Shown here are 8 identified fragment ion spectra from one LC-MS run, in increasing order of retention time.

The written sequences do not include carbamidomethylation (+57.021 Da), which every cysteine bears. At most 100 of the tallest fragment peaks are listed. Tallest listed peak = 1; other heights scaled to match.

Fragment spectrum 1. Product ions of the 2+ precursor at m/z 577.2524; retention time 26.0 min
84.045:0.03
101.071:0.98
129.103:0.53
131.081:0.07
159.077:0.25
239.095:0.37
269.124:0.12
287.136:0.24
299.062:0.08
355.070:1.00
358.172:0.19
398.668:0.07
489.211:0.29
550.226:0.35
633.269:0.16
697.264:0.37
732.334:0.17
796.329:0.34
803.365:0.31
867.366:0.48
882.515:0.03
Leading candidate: ASQAVM[+15.9949]GCGEK - 0.99
Modified residues: oxidation on M6
Formula: C44H76N14O18S2
Intensity explained: 77%
Bonds covered: 5 of 10
Assigned peaks: Q immonium = 101.071 | y1-H2O = 129.103 | y8 = 867.366 | y6 = 697.264 | y5 = 550.226 | y7 = 796.329 | y8-CH4SO = 803.365 | y9-H2O^2+ = 489.211 | b2 = 159.077 | b3 = 287.136 | b4 = 358.172 | y7-CH4SO = 732.334 | y6-CH4SO = 633.269 | b3-H2O = 269.124 | y7^2+ = 398.668 | a2 = 131.081 | E-H2O immonium = 84.045

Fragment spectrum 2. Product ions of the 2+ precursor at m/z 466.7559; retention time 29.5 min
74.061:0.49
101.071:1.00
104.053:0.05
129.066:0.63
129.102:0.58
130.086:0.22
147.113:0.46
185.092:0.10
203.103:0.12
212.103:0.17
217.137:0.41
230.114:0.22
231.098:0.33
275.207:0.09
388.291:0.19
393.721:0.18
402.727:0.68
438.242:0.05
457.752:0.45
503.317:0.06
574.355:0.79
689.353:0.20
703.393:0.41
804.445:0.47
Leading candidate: GATEADLKK - 0.99
Modified residues: none
Formula: C39H69N11O15
Intensity explained: 91%
Bonds covered: 8 of 8
Assigned peaks: a2 = 101.071 | y5 = 574.355 | y7^2+ = 402.727 | b2 = 129.066 | y1-H2O = 129.102 | T immonium = 74.061 | y7 = 804.445 | y1 = 147.113 | prec-H2O^2+ = 457.752 | y6 = 703.393 | TE internal = 231.098 | y1-NH3 = 130.086 | b3 = 230.114 | y3 = 388.291 | y7-H2O^2+ = 393.721 | b3-H2O = 212.103 | TE-CO internal = 203.103 | y2 = 275.207 | y4 = 503.317 | y8^2+ = 438.242

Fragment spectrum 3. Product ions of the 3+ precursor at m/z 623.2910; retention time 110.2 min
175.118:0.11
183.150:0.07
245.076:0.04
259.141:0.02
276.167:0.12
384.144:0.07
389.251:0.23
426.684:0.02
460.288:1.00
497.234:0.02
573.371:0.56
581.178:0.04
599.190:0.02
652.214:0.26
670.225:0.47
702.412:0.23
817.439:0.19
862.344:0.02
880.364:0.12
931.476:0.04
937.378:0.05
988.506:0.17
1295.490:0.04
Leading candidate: EDCHGAPLGNDEIALTR - 0.99
Modified residues: only the fixed ones
Formula: C76H122N24O29S
Intensity explained: 98%
Bonds covered: 13 of 16
Assigned peaks: y4 = 460.288 | y5 = 573.371 | b6 = 670.225 | b6-H2O = 652.214 | y3 = 389.251 | y6 = 702.412 | y7 = 817.439 | y9 = 988.506 | y2 = 276.167 | b8 = 880.364 | y1 = 175.118 | b7^2+ = 384.144 | b9 = 937.378 | b2 = 245.076 | y8 = 931.476 | b12 = 1295.490 | b5-H2O = 581.178 | PLGND internal = 497.234 | b5 = 599.190 | y2-NH3 = 259.141 | b8-H2O = 862.344

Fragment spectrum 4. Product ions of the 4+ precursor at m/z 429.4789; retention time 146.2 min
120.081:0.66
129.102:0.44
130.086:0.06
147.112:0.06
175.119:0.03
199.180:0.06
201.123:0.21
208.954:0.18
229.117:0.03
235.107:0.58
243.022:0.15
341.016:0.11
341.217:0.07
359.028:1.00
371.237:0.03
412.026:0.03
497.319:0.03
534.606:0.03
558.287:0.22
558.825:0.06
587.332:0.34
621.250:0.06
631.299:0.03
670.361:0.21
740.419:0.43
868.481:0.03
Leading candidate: IDFDKDLQGWRPPK - 0.99
Modified residues: none
Formula: C79H119N21O22
Intensity explained: 44%
Bonds covered: 8 of 13
Assigned peaks: F immonium = 120.081 | y1-H2O = 129.102 | y6 = 740.419 | a2 = 201.123 | y11^2+ = 670.361 | y3 = 341.217 | y1 = 147.112 | y1-NH3 = 130.086 | b2 = 229.117 | y13^3+ = 534.606 | y4 = 497.319 | y7 = 868.481

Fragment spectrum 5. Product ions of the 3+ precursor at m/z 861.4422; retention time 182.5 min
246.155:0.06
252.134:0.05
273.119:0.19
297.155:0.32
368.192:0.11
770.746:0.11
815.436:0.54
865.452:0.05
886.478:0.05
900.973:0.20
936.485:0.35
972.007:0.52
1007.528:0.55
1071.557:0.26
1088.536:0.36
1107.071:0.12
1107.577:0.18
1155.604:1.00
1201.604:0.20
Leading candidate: GNTPAQAAAAATLDKLDSAGGAAALEAR - 0.90
Modified residues: none
Formula: C107H180N34O40
Intensity explained: 97%
Bonds covered: 13 of 27
Assigned peaks: y25^2+ = 1155.604 | y22^2+ = 1007.528 | y9 = 815.436 | y21^2+ = 972.007 | y12 = 1088.536 | y20^2+ = 936.485 | PAQ internal = 297.155 | y23^2+ = 1071.557 | y19^2+ = 900.973 | y13 = 1201.604 | b3 = 273.119 | y24^2+ 13C = 1107.577 | y24^2+ = 1107.071 | PAQA internal = 368.192 | y2 = 246.155 | y18^2+ = 865.452 | y10 = 886.478

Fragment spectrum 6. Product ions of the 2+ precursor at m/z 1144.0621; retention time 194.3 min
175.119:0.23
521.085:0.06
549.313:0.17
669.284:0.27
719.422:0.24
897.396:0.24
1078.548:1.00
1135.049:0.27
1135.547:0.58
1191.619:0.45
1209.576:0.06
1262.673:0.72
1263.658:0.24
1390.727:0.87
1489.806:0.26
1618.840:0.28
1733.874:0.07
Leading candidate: [-17.0265]-QEGKQDEVQAICAQGINLFR - 0.99
Modified residues: cyclisation to pyroglutamate on the N-terminus
Formula: C97H155N29O33S
Intensity explained: 87%
Bonds covered: 9 of 19
Assigned peaks: y9 = 1078.548 | y12 = 1390.727 | y11 = 1262.673 | prec-NH3^2+ = 1135.547 | y14 = 1618.840 | b6 = 669.284 | prec-H2O^2+ = 1135.049 | y13 = 1489.806 | b8 = 897.396 | y6 = 719.422 | y1 = 175.119 | y4 = 549.313 | y15 = 1733.874 | b11 = 1209.576

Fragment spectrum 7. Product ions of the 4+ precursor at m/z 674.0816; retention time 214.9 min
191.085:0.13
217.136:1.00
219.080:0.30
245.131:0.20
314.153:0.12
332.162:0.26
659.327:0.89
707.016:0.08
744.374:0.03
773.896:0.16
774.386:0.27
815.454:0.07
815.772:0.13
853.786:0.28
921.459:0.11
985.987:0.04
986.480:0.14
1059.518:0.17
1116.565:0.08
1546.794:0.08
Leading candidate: MLSMLFETGHPWLTFKDPCNLR - 0.90
Modified residues: only the fixed ones
Formula: C122H185N31O32S3
Intensity explained: 77%
Bonds covered: 8 of 21
Assigned peaks: a2 = 217.136 | y5 = 659.327 | SM internal = 219.080 | b3 = 332.162 | b2 = 245.131 | y17^2+ = 1059.518 | y12^2+ = 773.896 | SM-CO internal = 191.085 | b3-H2O = 314.153 | y15^2+ = 921.459 | y12 = 1546.794 | y16^2+ = 985.987 | y18^3+ = 744.374

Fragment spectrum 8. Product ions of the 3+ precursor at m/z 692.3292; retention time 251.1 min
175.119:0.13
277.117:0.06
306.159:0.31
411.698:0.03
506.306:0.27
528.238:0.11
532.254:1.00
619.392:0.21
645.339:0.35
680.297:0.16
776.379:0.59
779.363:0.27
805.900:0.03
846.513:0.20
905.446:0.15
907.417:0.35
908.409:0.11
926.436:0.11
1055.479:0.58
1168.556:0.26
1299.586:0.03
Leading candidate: ADHIQDVFELMMLPEMR - 0.99
Modified residues: none
Formula: C90H143N23O27S3
Intensity explained: 81%
Bonds covered: 10 of 16
Assigned peaks: y4 = 532.254 | y6 = 776.379 | b9 = 1055.479 | y5 = 645.339 | y7 = 907.417 | y2 = 306.159 | b7 = 779.363 | b10 = 1168.556 | b6 = 680.297 | y1 = 175.119 | b9^2+ = 528.238 | b8 = 926.436 | FE internal = 277.117 | b11 = 1299.586

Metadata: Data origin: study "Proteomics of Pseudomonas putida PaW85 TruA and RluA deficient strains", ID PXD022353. The sample was prepared from Pseudomonas putida KT2440. Sample conditions: strain: PaW85 (KT2440 isogenic); material: whole cells; genotype: rluA deletion; medium: M9 glucose + casamino acids; time: mid-log phase. The enzyme used for digestion was trypsin. Spectrometer: LTQ Orbitrap XL.